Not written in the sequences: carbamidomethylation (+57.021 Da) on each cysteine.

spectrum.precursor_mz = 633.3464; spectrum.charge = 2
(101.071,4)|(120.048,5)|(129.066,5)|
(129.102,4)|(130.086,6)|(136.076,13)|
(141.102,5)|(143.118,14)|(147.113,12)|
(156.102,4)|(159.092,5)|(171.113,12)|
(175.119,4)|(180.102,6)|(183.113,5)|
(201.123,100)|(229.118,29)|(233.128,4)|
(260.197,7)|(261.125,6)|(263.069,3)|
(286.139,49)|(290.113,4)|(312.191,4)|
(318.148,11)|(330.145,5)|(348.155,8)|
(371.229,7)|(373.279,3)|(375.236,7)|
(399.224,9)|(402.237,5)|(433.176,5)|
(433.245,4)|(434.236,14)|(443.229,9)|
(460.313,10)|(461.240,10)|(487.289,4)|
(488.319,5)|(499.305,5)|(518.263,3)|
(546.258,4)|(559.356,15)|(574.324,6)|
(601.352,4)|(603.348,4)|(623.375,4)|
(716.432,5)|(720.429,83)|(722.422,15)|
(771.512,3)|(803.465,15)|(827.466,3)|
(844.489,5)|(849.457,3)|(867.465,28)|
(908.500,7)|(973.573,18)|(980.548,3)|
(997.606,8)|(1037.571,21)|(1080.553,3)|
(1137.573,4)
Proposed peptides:
1. DIGLM[Oxidation]PYSIIK | 99%
Chemical formula: C58H96N12O17S | Precursor mass error: +3.6 ppm | Backbone bonds with an ion: 9 of 10 | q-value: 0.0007 | From protein: Chaperone protein DnaK (dnaK, Q2SYZ4) | Residues: 85-95 | Order not fixed by the main ion series: D1-I2
Fragment ions:
- y1-H2O, 129.102
- y1-NH3, 130.086
- Imm-Y, 136.076
- IG-CO internal, 143.118
- y1, 147.113
- IG internal, 171.113
- a2, 201.123
- b2, 229.118
- y2, 260.197
- LM[Oxidation] internal, 261.125
- b3, 286.139
- y5++, 312.191
- GLM[Oxidation] internal, 318.148
- PYS-H2O internal, 330.145
- PYS internal, 348.155
- a4, 371.229
- y3, 373.279
- b4, 399.224
- y7-CH4SO++, 402.237
- y7++, 434.236
- y4, 460.313
- PYSI internal, 461.240
- a5, 518.263
- b5, 546.258
- PYSII internal, 574.324
- y5, 623.375
- y6, 720.429
- y7-CH4SO, 803.465
- y7-H2O, 849.457
- y7, 867.465
- y9-CH4SO, 973.573
- y8, 980.548
- y9, 1037.571

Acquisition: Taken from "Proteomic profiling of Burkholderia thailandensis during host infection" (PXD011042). Species in the dataset: Homo sapiens and Burkholderia thailandensis. Experimental condition: extract: total lysate (input); fraction: gel band 9. Proteins were digested with trypsin. Note that the instrument was Q Exactive.